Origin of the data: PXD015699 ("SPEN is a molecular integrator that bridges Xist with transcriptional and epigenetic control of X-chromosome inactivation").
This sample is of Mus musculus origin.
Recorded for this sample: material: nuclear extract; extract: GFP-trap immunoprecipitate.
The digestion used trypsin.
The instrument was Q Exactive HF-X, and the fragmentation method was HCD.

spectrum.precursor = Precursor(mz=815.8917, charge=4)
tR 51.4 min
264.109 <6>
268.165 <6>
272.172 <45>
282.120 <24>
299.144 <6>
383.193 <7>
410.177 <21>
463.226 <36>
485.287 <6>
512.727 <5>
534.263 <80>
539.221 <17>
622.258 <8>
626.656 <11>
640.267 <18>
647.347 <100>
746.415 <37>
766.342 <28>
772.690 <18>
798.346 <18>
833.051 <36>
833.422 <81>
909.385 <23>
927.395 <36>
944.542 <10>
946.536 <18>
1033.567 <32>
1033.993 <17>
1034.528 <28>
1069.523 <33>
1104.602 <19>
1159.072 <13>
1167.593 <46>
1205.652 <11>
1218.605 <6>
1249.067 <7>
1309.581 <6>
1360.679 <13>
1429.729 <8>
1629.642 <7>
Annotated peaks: 463.226 is y4; 534.263 is y5 +A; 647.347 is y6 +L; 746.415 is y7 +V; 946.536 is y9 +LS; 1033.567 is y10 +S; 1104.602 is y11 +A; 1205.652 is y12 +T; 1429.729 is y14 +SH; 1069.523 is y20^2+; 1167.593 is y22^2+ +PV; 282.120 is b3 +SGH; 410.177 is b4 +Q; 539.221 is b5 +E; 640.267 is b6 +T; 927.395 is b8 +WT; 512.727 is b9^2+ +P; 1309.581 is b12 +VAD; 1159.072 is y22-NH3^2+; 264.109 is b3-H2O; 622.258 is b6-H2O; 909.385 is b8-H2O; 1249.067 is b23-H2O^2+; 268.165 is internal PVA; 383.193 is internal PVAD
Matches:
- SGHQETWTPVADFTHHSHTASLSVLASNSR | 99%
Chemical formula: C140H210N44O47; Monoisotopic mass: 3259.5395 Da; Precursor mass error: -0.6 ppm; Cleavages seen: 17 of 29; Protein: p21-activated protein kinase-interacting protein 1 (Pak1ip1, Q9DCE5); Organism: Mus musculus; Residues whose order the peaks leave open: S1-H3, W7-T8, A11-D12, F13-H16, S17-H18, L22-S23, S27-R30